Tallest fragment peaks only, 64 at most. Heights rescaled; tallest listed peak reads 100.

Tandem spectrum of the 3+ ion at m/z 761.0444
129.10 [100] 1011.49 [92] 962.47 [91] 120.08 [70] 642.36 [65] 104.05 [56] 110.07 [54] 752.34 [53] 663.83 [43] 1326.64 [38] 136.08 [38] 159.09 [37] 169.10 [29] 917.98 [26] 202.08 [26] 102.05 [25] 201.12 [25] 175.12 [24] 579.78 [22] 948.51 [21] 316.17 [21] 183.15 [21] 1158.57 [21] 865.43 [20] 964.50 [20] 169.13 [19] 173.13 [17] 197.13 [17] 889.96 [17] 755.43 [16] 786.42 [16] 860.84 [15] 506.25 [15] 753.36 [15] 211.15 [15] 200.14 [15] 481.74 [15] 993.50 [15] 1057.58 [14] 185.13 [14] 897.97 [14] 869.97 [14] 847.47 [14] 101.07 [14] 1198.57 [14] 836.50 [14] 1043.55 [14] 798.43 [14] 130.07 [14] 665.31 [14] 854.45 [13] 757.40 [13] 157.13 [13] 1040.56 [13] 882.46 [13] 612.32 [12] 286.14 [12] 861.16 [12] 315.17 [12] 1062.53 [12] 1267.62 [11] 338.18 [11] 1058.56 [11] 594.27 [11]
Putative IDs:
1. SNINPFILTGMMPLSASSMNR - 99%
Theoretical neutral mass: 2280.1065 Da; Bonds covered: 10 of 20; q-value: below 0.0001; Source protein: Uncharacterized protein (Amuc_2133, B2UPR4); Protein positions: 2-22; Precursor neutral mass: 2280.111 Da; Order not shown by the fragments: S1-N2, N4-I7, L8-G10, S17-N20
Annotation: 962.47 [y9]; 120.08 [Imm-F]; 104.05 [Imm-M]; 752.34 [y7]; 202.08 [b2]; 175.12 [y1]; 865.43 [y8]; 786.42 [b7]; 481.74 [y9(2+)]; 1057.58 [b10]; 665.31 [y6]; 1040.56 [b10-17]; 882.46 [b8-17]; 315.17 [b3]; 594.27 [y5]

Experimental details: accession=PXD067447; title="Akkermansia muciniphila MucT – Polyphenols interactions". The biological material was derived from Akkermansia muciniphila ATCC BAA-835. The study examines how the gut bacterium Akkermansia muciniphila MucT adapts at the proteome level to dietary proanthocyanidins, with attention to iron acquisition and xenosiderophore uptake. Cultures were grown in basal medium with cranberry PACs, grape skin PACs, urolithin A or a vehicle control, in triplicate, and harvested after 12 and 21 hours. Sample conditions: strain: MucT (ATCC BAA-835); material: cells; medium: basal medium; treatment: vehicle control; time: 21 h. Cleavage enzyme: trypsin. Acquired on Orbitrap Exploris 480 with HCD.